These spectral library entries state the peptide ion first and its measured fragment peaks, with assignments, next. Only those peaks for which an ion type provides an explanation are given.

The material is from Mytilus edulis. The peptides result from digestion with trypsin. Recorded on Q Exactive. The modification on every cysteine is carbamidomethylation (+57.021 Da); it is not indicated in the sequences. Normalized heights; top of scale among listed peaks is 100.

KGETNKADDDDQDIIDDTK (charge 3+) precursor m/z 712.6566
248.1595 ... 100% <y2>;
591.2972 ... 89% <y5>;
819.4046 ... 81% <y7>;
478.2100 ... 73% <y4>;
716.7898 ... 65% <b13++>;
704.3870 ... 49% <y6>;
595.2491 ... 41% <b11++>;
930.4362 ... 37% <y8-NH3>;
363.1859 ... 37% <y3>;
147.1120 ... 32% <y1>;
708.2828 ... 32% <b13-NH3++>;
513.2277 ... 30% <b5-NH3>;
422.7110 ... 29% <b8++>;
706.9773 ... 28% <precursor-NH3+++>;
658.3460 ... 27% <b6>;
1062.4861 ... 26% <y9>;
1004.4290 ... 25% <y18++>;
1177.5190 ... 23% <y10>;
947.4702 ... 23% <y8>;
480.2229 ... 22% <b9++>;
844.4155 ... 21% <b8>;
230.1490 ... 21% <y2-H2O>;
229.1183 ... 20% <internal DI>;
1432.5537 ... 18% <b13>;
537.7299 ... 18% <b10++>;
1189.4886 ... 13% <b11>;
244.0914 ... 13% <internal DQ>;
1407.5924 ... 13% <y12>;
707.7913 ... 12% <b13-H2O++>;
231.0594 ... 12% <internal DD>;
201.1226 ... 11% <internal DI-CO>;
959.4256 ... 11% <b9>;
1074.4725 ... 11% <b10>;
1172.4725 ... 10% <b11-NH3>
Chance of being right: 0.99